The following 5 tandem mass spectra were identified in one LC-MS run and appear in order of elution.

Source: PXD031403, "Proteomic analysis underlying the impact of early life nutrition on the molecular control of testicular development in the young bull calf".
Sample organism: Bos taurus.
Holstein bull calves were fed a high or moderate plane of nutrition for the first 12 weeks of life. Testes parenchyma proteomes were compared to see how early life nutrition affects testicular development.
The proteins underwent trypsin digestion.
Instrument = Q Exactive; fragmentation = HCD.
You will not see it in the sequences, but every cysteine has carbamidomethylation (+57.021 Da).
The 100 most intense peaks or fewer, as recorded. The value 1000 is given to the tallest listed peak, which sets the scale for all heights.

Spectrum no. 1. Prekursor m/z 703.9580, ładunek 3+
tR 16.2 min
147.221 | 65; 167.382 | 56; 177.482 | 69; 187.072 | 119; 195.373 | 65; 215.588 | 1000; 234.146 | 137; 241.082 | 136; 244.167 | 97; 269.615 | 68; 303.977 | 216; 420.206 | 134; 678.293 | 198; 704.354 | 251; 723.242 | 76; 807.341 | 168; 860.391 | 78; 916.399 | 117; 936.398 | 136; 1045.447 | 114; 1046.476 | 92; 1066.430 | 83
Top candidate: KAEQGSEEGEEEEEEGESK
Reliability: probable
Alternative assignments: -
Molecular formula: C82H128N22O43
Matched intensity: 29%
Fragment assignments: y2 at 234.15; y4 at 420.21; y6 at 678.29; y7 at 807.34; y8 at 936.40; b9 at 916.40; b10 at 1045.45

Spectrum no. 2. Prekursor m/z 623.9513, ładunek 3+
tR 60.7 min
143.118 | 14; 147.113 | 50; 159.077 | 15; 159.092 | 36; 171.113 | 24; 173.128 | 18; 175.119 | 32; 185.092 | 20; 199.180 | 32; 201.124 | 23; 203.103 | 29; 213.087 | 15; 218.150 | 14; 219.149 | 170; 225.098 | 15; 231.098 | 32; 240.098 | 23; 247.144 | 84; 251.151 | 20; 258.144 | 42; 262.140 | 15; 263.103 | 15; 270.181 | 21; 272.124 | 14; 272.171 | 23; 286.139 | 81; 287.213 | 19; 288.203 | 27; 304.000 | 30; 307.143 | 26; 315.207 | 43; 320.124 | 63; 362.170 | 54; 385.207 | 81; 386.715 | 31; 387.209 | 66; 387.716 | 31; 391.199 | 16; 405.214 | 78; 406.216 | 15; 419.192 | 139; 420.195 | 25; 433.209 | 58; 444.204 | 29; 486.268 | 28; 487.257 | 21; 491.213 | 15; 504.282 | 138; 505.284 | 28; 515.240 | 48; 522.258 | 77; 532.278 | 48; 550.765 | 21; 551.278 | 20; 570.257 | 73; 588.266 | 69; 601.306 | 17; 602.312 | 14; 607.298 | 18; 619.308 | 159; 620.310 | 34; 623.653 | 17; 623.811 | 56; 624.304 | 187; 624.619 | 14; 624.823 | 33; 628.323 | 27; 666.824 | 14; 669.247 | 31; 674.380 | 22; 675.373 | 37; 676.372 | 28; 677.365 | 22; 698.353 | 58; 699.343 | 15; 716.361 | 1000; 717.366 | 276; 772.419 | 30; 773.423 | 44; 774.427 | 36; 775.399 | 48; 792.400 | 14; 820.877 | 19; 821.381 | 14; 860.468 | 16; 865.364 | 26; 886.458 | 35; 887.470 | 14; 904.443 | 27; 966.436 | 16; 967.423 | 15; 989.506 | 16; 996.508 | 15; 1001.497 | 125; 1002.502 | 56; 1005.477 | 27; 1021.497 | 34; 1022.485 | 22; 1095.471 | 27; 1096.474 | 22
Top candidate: TEGEHDPVTEFIAHCK
Reliability: probable
Alternative assignments: -
Molecular formula: C80H120N22O28S
Matched intensity: 9%
Fragment assignments: y1 at 147.11; y2 at 307.14; y3 at 444.20; y4 at 515.24; y5 at 628.32; y6 at 775.40; y7 at 904.44; y8 at 1005.48; y10(2+) at 601.31; b2 at 231.10; b6 at 669.25; b8 at 865.36; b10 at 1095.47; b2-H2O at 213.09; a2 at 203.10; b10 13C at 1096.47
Likely co-fragmented peptide: VFDGIPPPYDK/2 at m/z 624.32, with b2 at 247.14; y2 at 262.14; b3 at 362.17; b4 at 419.19; y4 at 522.26; b5 at 532.28; y5 at 619.31; y6 at 716.36; y9 at 1001.50

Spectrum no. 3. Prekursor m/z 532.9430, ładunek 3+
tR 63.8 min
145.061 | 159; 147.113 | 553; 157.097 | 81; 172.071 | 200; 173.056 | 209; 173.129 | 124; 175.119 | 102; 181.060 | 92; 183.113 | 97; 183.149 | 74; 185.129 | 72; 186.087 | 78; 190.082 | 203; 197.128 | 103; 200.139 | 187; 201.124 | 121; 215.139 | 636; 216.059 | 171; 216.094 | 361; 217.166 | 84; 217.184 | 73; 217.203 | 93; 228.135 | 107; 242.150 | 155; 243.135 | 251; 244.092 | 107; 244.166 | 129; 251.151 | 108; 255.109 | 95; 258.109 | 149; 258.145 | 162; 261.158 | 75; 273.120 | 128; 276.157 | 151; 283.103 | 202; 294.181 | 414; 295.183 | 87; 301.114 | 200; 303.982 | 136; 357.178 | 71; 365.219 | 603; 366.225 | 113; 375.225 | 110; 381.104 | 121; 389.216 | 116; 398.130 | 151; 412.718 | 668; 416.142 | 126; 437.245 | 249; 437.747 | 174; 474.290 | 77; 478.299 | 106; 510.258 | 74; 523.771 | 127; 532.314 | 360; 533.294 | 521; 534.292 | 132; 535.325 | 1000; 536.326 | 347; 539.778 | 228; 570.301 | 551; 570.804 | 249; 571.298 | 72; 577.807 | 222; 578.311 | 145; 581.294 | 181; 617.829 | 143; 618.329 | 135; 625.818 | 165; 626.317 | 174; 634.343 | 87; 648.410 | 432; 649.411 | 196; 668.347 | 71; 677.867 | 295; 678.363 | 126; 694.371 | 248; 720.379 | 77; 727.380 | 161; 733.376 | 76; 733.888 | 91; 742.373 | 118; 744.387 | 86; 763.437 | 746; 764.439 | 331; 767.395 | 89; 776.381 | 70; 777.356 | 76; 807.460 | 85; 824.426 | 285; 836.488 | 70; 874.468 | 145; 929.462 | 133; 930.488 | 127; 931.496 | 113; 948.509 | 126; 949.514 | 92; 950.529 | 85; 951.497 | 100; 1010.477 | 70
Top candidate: SQLEPLSSHSGLWR
Reliability: probable
Alternative assignments: -
Molecular formula: C70H109N21O22
Matched intensity: 15%
Fragment assignments: y1 at 175.12; y3 at 474.29; y8 at 929.46; y10(2+) at 570.30; b2 at 216.09; y7-H2O(2+) at 412.72; y11-H2O(2+) at 625.82; y11-NH3(2+) at 626.32; b8-H2O at 824.43; y10(2+) 13C at 570.80
Likely co-fragmented peptide: GAEILADTFK/2 at m/z 532.79, with y1 at 147.11; b3 at 258.11; y2 at 294.18; y4 at 510.26; y5 at 581.29; y7 at 807.46

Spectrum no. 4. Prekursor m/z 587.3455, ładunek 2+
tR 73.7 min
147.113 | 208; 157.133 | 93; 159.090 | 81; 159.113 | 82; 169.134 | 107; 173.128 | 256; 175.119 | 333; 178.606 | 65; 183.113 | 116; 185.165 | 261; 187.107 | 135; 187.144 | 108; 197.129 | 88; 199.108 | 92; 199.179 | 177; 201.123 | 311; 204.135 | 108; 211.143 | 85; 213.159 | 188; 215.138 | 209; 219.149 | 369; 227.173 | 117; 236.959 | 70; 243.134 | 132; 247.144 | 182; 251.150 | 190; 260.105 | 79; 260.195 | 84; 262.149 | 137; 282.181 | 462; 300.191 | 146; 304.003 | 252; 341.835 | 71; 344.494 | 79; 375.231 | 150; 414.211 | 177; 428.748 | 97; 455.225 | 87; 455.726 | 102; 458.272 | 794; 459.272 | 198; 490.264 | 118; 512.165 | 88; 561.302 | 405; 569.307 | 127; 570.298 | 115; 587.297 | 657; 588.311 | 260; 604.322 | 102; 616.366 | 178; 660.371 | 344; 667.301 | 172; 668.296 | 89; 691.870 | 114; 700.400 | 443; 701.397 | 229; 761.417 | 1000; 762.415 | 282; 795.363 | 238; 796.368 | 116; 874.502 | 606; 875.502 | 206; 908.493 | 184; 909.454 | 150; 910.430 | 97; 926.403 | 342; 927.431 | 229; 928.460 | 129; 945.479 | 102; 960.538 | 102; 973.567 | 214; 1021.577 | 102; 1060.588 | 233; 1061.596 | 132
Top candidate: ISVLTVADTVR
Reliability: secure
Alternative assignments: -
Molecular formula: C51H92N14O17
Matched intensity: 36%
Fragment assignments: y1 at 175.12; y3 at 375.23; y4 at 490.26; y5 at 561.30; y6 at 660.37; y7 at 761.42; y8 at 874.50; y9 at 973.57; y10 at 1060.59; b2 at 201.12; b3 at 300.19; y8-H2O(2+) at 428.75; b2-H2O at 183.11; b3-H2O at 282.18; a2 at 173.13; y7 13C at 762.42; y8 13C at 875.50; y10 13C at 1061.60

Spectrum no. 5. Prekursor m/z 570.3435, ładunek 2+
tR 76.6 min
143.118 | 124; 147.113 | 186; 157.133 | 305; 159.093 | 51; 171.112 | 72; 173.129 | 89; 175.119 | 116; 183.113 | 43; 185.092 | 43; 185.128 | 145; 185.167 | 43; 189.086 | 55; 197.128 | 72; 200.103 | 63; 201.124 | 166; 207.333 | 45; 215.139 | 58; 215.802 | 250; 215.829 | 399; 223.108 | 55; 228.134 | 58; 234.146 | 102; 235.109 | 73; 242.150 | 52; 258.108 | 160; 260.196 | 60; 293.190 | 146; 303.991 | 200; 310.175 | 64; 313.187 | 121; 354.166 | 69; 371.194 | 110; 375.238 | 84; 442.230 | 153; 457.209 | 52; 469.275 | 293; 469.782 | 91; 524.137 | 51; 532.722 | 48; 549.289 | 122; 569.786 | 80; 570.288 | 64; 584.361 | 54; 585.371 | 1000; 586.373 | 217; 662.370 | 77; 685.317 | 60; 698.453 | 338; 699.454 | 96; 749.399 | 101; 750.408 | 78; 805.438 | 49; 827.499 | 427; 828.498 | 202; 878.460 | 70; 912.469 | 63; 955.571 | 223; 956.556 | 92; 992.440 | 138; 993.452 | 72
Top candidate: ALQELPLSLR
Reliability: secure
Alternative assignments: -
Molecular formula: C51H90N14O15
Matched intensity: 53%
Fragment assignments: y1 at 175.12; y3 at 375.24; y5 at 585.37; y5(2+) at 293.19; y6 at 698.45; y7 at 827.50; b2 at 185.13; b3 at 313.19; b4 at 442.23; y8-H2O(2+) at 469.28; a2 at 157.13; LS-CO internal at 173.13; LS-H2O internal at 183.11; LS internal at 201.12; LQ internal at 242.15; QE internal at 258.11; LQE internal at 371.19; y5 13C at 586.37; y6 13C at 699.45; y7 13C at 828.50
Likely co-fragmented peptide: VQNDIDIYSLTVDSK/3 at m/z 570.63, with y1 at 147.11; b2 at 228.13; y2 at 234.15; y5 at 549.29; b5 at 570.29; y6 at 662.37; b6 at 685.32; y7 at 749.40; y8 at 912.47